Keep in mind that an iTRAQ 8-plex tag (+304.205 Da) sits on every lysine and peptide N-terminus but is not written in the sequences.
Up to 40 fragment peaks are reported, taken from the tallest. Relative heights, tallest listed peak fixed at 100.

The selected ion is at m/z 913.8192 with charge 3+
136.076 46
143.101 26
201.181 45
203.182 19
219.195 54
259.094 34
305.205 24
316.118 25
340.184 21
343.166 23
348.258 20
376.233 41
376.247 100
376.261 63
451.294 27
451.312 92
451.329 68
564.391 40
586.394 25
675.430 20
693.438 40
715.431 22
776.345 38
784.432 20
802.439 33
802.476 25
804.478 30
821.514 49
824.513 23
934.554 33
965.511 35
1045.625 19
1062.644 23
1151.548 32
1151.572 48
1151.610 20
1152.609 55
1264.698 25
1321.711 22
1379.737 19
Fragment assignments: 451.312: y1, 693.438: y3, 821.514: y4, 1062.644: y6, 376.247: b1, 586.394: b3, 715.431: b4, 802.476: b5, 965.511: b6, 1151.572: b8, 1264.698: b9, 1321.711: b10, 675.430: y3-H2O, 804.478: y4-NH3, 1045.625: y6-NH3, 348.258: a1, 340.184: int. PLE, 136.076: imm. Y
First choice: APLESYADIGGLDAQIQEIK
Estimated probability: 0.99
Next best: -
Chemical formula: C108[13C]14H199N29[15N]2O39; Error: -21.7 ppm; Explained intensity: 46%

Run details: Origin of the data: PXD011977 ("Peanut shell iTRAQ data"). Sample from Arachis hypogaea. Conditions of this sample: run type: fraction series; material: shell; extract: high-pH reversed-phase peptide fraction; itraq channels: mixed treatment conditions. The proteins were cleaved with trypsin. Source instrument: TripleTOF 5600.